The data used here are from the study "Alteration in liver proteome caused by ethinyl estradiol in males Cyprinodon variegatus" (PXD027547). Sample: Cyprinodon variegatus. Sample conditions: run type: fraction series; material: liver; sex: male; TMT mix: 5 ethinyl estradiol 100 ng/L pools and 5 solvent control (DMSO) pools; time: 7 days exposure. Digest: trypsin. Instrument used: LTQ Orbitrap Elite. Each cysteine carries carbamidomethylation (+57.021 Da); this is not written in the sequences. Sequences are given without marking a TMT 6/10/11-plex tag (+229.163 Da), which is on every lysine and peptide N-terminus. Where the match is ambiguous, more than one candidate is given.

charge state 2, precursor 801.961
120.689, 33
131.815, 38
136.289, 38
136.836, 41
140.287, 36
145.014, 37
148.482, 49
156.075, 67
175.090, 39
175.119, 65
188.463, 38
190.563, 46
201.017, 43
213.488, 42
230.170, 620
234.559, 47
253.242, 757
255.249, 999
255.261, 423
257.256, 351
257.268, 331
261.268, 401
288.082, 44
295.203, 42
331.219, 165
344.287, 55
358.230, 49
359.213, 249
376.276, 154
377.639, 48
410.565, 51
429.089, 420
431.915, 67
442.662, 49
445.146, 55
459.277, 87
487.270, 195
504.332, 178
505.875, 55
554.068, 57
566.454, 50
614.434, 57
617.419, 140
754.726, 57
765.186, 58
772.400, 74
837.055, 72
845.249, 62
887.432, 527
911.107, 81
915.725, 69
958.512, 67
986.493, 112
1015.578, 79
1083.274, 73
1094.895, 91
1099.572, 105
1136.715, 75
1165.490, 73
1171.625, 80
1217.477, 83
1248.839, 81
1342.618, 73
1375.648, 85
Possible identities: {"EQLGDDVIQK": "99%"}
Monoisotopic mass: 1601.9030 Da; Taxon: Cyprinodon variegatus; Order taken from the database: L3-D5
Assigned peaks:
  230.17 tag ion
  887.43 b6
  359.21 b1
  487.27 b2
  504.33 y2
  331.22 a1
  376.28 y1
  617.42 y3
  986.49 b7
  1099.57 b8
  459.28 a2
  772.40 b5
  288.08 int. GDD